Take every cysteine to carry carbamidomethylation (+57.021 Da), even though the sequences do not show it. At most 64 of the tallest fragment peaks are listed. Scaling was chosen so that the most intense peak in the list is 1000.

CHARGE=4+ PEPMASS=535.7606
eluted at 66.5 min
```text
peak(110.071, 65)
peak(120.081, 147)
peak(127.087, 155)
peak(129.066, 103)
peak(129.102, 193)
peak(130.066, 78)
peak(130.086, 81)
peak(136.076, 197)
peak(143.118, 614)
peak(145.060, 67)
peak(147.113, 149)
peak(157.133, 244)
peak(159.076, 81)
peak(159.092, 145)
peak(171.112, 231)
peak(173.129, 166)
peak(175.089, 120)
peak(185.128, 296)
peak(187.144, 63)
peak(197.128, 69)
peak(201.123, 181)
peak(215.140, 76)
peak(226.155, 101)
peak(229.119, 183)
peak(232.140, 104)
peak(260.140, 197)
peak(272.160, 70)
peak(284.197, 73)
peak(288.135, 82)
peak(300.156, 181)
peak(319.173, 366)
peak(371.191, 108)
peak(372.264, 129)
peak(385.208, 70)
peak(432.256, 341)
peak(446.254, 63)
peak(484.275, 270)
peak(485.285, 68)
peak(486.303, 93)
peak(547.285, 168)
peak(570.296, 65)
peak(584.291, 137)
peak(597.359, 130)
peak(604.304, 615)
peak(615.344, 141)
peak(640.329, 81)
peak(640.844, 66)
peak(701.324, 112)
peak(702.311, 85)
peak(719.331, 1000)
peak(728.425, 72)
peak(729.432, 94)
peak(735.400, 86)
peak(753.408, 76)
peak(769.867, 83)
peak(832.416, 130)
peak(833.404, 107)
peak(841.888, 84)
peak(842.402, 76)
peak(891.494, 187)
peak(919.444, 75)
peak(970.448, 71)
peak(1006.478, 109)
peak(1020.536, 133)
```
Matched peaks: a2 at 143.118, b2 at 171.112, imm. Y at 136.076, y1-H2O at 129.102, y7 at 891.494, y1 at 147.113, imm. W at 159.092, y5 at 615.344, y9^2+ at 584.291, y8 at 1020.536, y3 at 372.264, y4 at 486.303, y14^2+ at 841.888, y1-NH3 at 130.086, y6 at 728.425, b3 at 272.160, y7^2+ at 446.254
Plausible peptides: {"GITWGEDTLM[+15.9949]EYLENPKK": "99%"}
Precursor mass error: -2.9 ppm
Organism: Mus musculus
Measured neutral mass: 2139.013 Da
Order taken from the database: G1-I2, G5-L9, P16-K17
Further peaks fit a co-eluting peptide: LAVEALSSLDGDLSGR, charge 3, m/z 534.95; its peaks: b2 at 185.128, y2 at 232.140, b3 at 284.197, y3 at 319.173, y4 at 432.256, b5 at 484.275, y5 at 547.285, b6 at 597.359, y6 at 604.304, y7 at 719.331, y8 at 832.416, y9 at 919.444, y10 at 1006.478

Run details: The study covers Homo sapiens and Mus musculus. Enzymatic digestion was performed using trypsin. Fragmented by HCD.